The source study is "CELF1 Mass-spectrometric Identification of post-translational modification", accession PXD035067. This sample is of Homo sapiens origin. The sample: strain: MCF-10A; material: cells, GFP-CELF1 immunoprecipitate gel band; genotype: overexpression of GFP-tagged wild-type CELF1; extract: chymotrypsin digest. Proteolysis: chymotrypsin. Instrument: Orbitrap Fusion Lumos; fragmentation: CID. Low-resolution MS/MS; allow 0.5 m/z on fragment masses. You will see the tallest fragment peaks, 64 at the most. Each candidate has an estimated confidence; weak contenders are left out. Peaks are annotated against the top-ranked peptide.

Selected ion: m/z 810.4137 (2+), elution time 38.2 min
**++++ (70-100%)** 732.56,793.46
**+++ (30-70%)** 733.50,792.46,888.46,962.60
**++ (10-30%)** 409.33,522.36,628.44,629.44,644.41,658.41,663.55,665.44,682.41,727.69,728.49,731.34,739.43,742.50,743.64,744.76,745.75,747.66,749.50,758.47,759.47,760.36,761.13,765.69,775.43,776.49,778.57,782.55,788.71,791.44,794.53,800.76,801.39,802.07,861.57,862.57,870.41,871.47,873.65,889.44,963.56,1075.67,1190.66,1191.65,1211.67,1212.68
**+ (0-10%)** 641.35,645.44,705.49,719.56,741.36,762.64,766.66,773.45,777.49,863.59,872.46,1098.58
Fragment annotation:
409.33	y(3) +SRF
522.36	y(4) +I
732.56	y(6) +PI
861.57	y(7) +E
962.60	y(8) +T
1075.67	y(9) +L
1190.66	y(10) +D
658.41	b(6)
888.46	b(8) +TE
1098.58	b(10) +PI
1211.67	b(11) +I
641.35	b(6)-NH3
741.36	b(7)-H2O
870.41	b(8)-H2O
871.47	b(8)-NH3
801.39	precursor-H2O²⁺
733.50	y(6) isotope
872.46	b(8)-NH3 isotope
889.44	b(8) isotope
963.56	y(8) isotope
1191.65	y(10) isotope
1212.68	b(11) isotope
ID: SENVDLTEPIISRF
Est. probability: 0.99
Calculated monoisotopic mass: 1618.8203 Da
Cleavages seen: 7 of 13
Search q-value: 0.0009
Protein: DNA replication licensing factor MCM2 (MCM2, P49736)
Protein positions: 644-657
Taxon: Homo sapiens
Measured neutral mass: 1618.813 Da
Stretches of unproven order: S1-V4, P9-I10, S12-F14